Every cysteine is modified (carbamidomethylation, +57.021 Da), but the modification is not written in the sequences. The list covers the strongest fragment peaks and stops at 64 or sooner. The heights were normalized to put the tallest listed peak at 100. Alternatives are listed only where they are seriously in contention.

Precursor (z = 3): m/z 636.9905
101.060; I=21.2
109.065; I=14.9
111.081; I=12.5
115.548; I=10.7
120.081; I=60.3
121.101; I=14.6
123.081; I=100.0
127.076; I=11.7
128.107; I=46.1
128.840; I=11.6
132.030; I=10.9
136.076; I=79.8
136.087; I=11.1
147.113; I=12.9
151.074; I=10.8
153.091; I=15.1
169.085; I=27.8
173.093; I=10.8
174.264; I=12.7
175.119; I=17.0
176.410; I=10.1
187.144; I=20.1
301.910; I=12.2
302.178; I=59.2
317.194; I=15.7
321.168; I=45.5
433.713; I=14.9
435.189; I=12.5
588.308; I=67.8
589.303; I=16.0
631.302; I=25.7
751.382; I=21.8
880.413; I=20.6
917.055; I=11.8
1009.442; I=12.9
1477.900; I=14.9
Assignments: 136.076 = Imm-Y; 588.308 = y6; 751.382 = y7; 880.413 = y8; 187.144 = a2; 175.119 = y1; 317.194 = y3; 1009.442 = y9; 435.189 = internal YGVD
Proposed sequence: ITASVSDLLEEYGVDAAR
Posterior probability: 0.90
Precursor mass error: +1.1 ppm
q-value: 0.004
Source protein: L-dopachrome isomerase (PHATRDRAFT_49660, B7GBD1)
Protein positions: 90-107
Species: Phaeodactylum tricornutum

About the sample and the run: The analysed material came from Phaeodactylum tricornutum. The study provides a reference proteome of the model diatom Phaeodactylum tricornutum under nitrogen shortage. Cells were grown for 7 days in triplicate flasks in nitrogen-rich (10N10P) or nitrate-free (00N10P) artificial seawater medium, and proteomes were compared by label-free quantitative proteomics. Sample conditions: strain: Pt1 CCMP2561; material: cells; time: 7 days. Digestion protease: trypsin. The spectra come from Q Exactive HF, and fragmentation was by HCD.